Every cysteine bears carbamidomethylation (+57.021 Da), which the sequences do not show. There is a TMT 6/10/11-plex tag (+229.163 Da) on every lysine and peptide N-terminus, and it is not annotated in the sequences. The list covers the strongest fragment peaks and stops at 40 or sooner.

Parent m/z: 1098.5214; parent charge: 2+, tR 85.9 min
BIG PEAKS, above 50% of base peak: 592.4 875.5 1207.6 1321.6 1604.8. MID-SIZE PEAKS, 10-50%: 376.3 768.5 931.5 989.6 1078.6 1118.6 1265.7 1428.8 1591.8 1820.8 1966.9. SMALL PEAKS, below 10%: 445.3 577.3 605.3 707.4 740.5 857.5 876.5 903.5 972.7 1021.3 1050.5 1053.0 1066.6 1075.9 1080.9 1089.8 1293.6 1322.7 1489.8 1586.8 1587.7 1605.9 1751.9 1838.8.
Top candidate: SQCYYFENPADSEK
Probability: 99%
Calculated monoisotopic mass: 2195.0247 Da | Precursor error: +1.6 ppm | Share of listed intensity explained: 93% | Cleavages seen: 10 of 13 | From protein: Pantothenate kinase 2, mitochondrial (PANK2, Q9BZ23) | Observed mass: 2195.028 Da
Peak assignments: 376.3 -> y1 +K, 592.4 -> y3 +SE, 707.4 -> y4 +D, 875.5 -> y6 +PA, 989.6 -> y7 +N, 1118.6 -> y8 +E, 1265.7 -> y9 +F, 1428.8 -> y10 +Y, 1591.8 -> y11 +Y, 1751.9 -> y12 +C, 445.3 -> b2 +SQ, 605.3 -> b3 +C, 768.5 -> b4 +Y, 931.5 -> b5 +Y, 1078.6 -> b6 +F, 1207.6 -> b7 +E, 1321.6 -> b8 +N, 1489.8 -> b10 +PA, 1604.8 -> b11 +D, 1820.8 -> b13 +SE, 857.5 -> y6-18, 972.7 -> y7-17, 1586.8 -> b11-18, 577.3 -> a3, 740.5 -> a4, 903.5 -> a5, 1050.5 -> a6, 1293.6 -> a8, 1089.8 -> parent-18^2+, 1322.7 -> b8 iso1, 1605.9 -> b11 iso1

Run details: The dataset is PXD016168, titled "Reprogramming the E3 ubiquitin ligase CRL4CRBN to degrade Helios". The material is from Homo sapiens. Sample conditions: run type: fraction series; strain: Jurkat; material: cells; health: T-cell acute lymphoblastic leukemia cell line; time: 4 hours; tmt channels: vehicle (DMSO) x3, ALV1 1 µM, ALV2 1 µM; fraction: 15. The proteins underwent trypsin digestion. Spectra were acquired by CID fragmentation; the instrument was Orbitrap Fusion Lumos. Fragment m/z values are accurate only to about 0.5.